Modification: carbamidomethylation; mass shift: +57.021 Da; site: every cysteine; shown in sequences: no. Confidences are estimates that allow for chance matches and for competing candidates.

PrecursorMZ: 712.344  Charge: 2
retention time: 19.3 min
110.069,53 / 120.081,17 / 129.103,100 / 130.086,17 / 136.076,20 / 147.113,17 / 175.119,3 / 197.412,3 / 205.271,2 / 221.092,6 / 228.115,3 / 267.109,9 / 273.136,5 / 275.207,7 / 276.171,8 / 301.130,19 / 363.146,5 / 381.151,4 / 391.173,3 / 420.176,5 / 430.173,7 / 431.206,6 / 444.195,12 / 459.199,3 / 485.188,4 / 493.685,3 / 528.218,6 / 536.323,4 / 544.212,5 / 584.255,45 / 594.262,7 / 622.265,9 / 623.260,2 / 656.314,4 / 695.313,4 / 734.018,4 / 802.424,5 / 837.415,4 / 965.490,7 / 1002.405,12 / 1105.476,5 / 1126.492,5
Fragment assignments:
- Imm-H, 110.069
- Imm-F, 120.081
- y1-H2O, 129.103
- y1-NH3, 130.086
- Imm-Y, 136.076
- y1, 147.113
- b2, 221.092
- y2, 275.207
- internal-HEN, 381.151
- internal-YHE, 430.173
- a4, 431.206
- b4, 459.199
- internal-HENF, 528.218
- y4, 536.323
- internal-YHEN, 544.212
- b5, 622.265
- y6, 802.424
- y7, 965.490
- b8, 1002.405
Candidates, best first:
#1 YGTHYHENFKK, 0.99
Modified residues: none; Calculated monoisotopic mass: 1422.6680 Da; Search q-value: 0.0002; Stretches of unproven order: Y1-G2, T3-H4, H6-E7

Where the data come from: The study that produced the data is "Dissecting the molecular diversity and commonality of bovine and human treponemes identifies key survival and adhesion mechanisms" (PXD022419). Conditions of this sample: material: cell pellet. Proteolysis was carried out with trypsin. The instrument in this experiment was Q Exactive.